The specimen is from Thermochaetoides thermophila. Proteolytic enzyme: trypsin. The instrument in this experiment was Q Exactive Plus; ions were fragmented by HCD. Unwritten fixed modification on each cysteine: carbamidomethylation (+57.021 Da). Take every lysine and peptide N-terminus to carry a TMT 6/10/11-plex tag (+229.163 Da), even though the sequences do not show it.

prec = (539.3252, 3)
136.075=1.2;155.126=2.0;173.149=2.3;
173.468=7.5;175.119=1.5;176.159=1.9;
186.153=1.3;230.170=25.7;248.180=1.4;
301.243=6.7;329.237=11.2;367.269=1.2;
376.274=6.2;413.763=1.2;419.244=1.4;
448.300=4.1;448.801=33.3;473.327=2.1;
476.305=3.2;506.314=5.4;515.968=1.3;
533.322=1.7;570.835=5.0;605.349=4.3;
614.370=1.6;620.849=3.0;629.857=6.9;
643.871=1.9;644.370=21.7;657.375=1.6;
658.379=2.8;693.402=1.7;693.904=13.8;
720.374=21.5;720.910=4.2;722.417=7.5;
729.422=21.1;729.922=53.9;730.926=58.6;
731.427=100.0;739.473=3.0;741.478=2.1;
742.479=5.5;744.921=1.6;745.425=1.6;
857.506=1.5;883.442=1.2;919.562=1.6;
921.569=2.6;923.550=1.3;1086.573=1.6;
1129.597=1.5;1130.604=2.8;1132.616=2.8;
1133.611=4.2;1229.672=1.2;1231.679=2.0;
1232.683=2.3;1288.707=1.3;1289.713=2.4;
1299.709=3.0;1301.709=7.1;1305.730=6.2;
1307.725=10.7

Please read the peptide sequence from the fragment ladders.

Precursor neutral mass is 1614.954 Da (m/z 539.3252, charge state 3+).

With a proton (1.007) as the starting point, the b ladder from the N-terminus reads:
b1 329.237: +328.230 = V with the terminal +229.16
b2 476.305: +147.068 = F
b3 605.349: +129.044 = E
b4 720.374: +115.025 = D
b5 883.442: +163.068 = Y
From the last b ion up to MH+ less water: 714.51 = possibly K(+229.16) + K(+229.16)

These steps get as far as VFEDY<714.51>, leaving the gaps open.

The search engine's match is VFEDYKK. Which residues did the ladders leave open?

714.51 Da is K[TMT6plex]K[TMT6plex], whose residues add up to 714.516.
Peptide mass: 1614.959 Da (calculated).

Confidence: very strong
Annotation: imm. Y = 136.075, cleaved tag = 230.170, a_1 = 301.243, b_1 = 329.237, y_2(2+) = 367.269, y_1 = 376.274, y_3(2+) = 448.801, b_2 = 476.305, y_4(2+) = 506.314, p-H2O(3+) = 533.322, y_5(2+) = 570.835, b_3 = 605.349, b_6(2+) = 620.849, y_6(2+) = 644.370, b_4 = 720.374, b_5 = 883.442